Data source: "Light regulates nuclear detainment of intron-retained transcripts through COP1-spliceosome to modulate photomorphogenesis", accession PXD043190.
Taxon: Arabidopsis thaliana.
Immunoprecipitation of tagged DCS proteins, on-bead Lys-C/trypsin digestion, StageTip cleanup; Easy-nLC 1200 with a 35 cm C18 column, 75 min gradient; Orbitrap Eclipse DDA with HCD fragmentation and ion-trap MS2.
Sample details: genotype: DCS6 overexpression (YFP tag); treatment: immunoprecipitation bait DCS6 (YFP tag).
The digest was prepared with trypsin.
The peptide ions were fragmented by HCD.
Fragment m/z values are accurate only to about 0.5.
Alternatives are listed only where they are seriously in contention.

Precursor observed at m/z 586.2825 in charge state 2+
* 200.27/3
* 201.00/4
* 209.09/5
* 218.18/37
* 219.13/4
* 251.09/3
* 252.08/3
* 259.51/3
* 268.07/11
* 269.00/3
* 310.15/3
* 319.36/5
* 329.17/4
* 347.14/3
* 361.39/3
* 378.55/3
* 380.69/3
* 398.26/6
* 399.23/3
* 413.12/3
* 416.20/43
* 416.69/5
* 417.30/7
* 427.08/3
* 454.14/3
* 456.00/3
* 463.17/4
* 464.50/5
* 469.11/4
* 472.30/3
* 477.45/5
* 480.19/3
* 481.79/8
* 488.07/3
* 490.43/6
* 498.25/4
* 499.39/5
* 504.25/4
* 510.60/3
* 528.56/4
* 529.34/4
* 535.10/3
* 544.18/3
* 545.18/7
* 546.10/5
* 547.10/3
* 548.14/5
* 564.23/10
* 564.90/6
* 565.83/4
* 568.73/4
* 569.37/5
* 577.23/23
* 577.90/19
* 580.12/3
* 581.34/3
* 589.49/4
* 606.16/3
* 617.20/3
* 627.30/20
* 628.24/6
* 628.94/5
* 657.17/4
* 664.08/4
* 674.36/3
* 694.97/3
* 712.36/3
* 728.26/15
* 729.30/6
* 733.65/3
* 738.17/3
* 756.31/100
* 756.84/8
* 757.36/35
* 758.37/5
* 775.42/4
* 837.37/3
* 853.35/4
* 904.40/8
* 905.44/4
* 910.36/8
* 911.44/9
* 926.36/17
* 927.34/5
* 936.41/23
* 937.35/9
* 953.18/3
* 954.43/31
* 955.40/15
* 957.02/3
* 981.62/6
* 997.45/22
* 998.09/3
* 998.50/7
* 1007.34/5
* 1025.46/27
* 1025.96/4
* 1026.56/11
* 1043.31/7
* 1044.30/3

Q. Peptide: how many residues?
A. A total of 10 residues.

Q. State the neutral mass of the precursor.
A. It is 1170.550 Da, since (m/z − 1.00728) × 2 gives that value.

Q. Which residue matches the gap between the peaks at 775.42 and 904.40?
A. The spacing comes out at 128.98. That corresponds to glutamate (E), residue mass 129.04.

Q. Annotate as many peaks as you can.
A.
m/z 218.18: y2 +AK
m/z 416.20: y4 +PT
m/z 674.36: y6 +EE
m/z 775.42: y7 +T
m/z 904.40: y8 +E
m/z 268.07: b2 +(pyro)-QR
m/z 498.25: b4 +ET
m/z 627.30: b5 +E
m/z 756.31: b6 +E
m/z 853.35: b7 +P
m/z 954.43: b8 +T
m/z 1025.46: b9 +A
m/z 398.26: y4-H2O
m/z 251.09: b2-NH3
m/z 480.19: b4-H2O
m/z 936.41: b8-H2O
m/z 997.45: a9
m/z 577.23: parent-H2O^2
m/z 628.24: b5 iso1
m/z 905.44: y8 iso1
m/z 955.40: b8 iso1

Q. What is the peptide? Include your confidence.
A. (pyro)-QRETEEPTAK
Confidence: firm, 99%

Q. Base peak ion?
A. m/z 756.31 is labelled b6, which refers to the first 6 residues (QRETEE), charge 1+.

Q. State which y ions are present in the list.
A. y2, y4, y6, y7 and y8.